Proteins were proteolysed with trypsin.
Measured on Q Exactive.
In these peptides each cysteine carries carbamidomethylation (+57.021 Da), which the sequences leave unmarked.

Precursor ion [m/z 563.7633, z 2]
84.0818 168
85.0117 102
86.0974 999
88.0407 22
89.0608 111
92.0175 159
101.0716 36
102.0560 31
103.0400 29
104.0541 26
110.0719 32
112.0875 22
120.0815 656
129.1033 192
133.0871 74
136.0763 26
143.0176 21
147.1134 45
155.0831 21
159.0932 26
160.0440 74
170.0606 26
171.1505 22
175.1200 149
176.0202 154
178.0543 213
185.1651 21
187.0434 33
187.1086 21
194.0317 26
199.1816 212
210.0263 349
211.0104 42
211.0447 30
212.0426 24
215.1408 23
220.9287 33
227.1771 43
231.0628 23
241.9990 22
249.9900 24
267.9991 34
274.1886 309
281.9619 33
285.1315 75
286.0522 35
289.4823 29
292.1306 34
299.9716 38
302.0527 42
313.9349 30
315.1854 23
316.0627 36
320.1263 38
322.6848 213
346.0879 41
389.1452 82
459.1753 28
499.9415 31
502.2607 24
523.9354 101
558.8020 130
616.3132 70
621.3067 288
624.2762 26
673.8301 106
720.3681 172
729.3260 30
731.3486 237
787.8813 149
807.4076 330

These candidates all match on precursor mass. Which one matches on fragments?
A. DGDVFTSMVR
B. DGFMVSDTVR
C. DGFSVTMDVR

C. b and y ions with a match: 2 for A, 4 for B and 6 for C.

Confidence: confident
Interpreted peaks: 88.0407 is a(1) | 104.0541 is imm M | 112.0875 is imm R-NH3 | 120.0815 is imm F | 175.1200 is y(1) | 274.1886 is y(2) | 292.1306 is a(3) | 320.1263 is b(3) | 389.1452 is b(4)-H2O | 621.3067 is y(5) | 720.3681 is y(6) | 807.4076 is y(7)